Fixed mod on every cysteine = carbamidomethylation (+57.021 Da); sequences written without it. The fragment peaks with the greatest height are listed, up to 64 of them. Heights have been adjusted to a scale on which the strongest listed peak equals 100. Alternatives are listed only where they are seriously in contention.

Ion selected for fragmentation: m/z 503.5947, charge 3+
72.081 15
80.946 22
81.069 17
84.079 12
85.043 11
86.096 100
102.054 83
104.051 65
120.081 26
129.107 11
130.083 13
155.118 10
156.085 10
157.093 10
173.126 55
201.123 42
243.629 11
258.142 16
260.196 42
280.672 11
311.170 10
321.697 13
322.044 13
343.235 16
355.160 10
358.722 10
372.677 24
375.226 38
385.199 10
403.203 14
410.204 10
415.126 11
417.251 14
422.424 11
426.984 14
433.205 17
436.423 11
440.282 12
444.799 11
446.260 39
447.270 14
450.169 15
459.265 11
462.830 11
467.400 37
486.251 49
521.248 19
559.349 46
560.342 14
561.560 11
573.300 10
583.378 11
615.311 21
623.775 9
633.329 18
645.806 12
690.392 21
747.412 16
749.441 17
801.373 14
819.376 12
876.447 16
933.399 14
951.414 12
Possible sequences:
1. TVGLDFEGMIADIK: near certain
Mods: none | Monoisotopic mass: 1507.7592 Da | Precursor mass error: +2.0 ppm | Cleavages seen: 10 of 13 | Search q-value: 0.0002 | Protein match: Aspartate aminotransferase (L484_014455, W9QJN2) | Protein positions: 234-247 | Measured neutral mass: 1507.762 Da
Peak labels: Imm-V (72.081); Imm-K-NH3 (84.079); Imm-L/I (86.096); Imm-E (102.054); Imm-M (104.051); Imm-F (120.081); a(2) (173.126); b(2) (201.123); b(3) (258.142); y(2) (260.196); y(3) (375.226); int. GLDF (433.205); y(4) (446.260); b(5) (486.251); y(5) (559.349); b(6)-H2O (615.311); b(6) (633.329); y(6) (690.392); y(7) (747.412); b(8)-H2O (801.373); b(8) (819.376); y(8) (876.447)

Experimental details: The sample under study is from Morus alba. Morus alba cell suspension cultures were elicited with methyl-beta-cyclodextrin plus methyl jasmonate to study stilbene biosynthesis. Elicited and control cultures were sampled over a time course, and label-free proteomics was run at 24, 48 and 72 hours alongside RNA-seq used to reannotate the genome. The proteins were cleaved with trypsin. The instrument in this experiment was 6550 iFunnel Q-TOF LC/MS; ions were fragmented by CID.